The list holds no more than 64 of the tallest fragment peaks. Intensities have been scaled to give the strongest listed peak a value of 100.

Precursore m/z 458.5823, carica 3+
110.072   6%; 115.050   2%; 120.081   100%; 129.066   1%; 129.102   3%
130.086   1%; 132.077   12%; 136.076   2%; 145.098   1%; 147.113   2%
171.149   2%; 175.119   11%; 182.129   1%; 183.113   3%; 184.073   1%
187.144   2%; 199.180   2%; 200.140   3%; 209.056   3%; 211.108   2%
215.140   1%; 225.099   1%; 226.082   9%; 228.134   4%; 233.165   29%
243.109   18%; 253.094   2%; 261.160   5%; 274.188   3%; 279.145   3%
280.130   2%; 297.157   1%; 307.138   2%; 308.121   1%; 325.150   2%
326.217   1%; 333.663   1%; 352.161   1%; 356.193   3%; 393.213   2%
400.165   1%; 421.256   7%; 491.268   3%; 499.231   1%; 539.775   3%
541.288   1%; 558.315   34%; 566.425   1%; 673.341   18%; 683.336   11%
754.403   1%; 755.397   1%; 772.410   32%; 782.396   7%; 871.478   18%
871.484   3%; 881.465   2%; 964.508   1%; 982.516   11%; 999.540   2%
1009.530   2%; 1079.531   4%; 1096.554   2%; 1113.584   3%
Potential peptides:
1. FLNQVVDHFVR (near certain)
Chemical formula: C64H96N18O16
Theoretical neutral mass: 1372.7252 Da
Matched intensity: 76%
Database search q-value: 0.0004
Stretches of unproven order: F1-L2
Matched peaks:
ion	m/z
immonium H	110.072
immonium F	120.081
y1	175.119
LN-28 internal	200.140
DH-28 internal	225.099
LN internal	228.134
a2	233.165
NQ internal	243.109
DH internal	253.094
b2	261.160
y2	274.188
VDH internal	352.161
LNQ internal	356.193
y3	421.256
y8-18^2	491.268
VDHF internal	499.231
y4-17	541.288
y4	558.315
y5	673.341
y6-18	754.403
y6	772.410
y7	871.478
y8-17	982.516
y8	999.540
y9-17	1096.554
y9	1113.584

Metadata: Species in the dataset: Spodoptera frugiperda and Trichoplusia ni. Recorded for this sample: strain: Sf21; material: cells; extract: tryptic peptides, high pH reversed-phase prefractionated; method: MaxQuant Andromeda peak list, HCD FTMS. Digestion: trypsin. Fragment peaks have been charge-reduced to 1+ wherever their charge could be determined.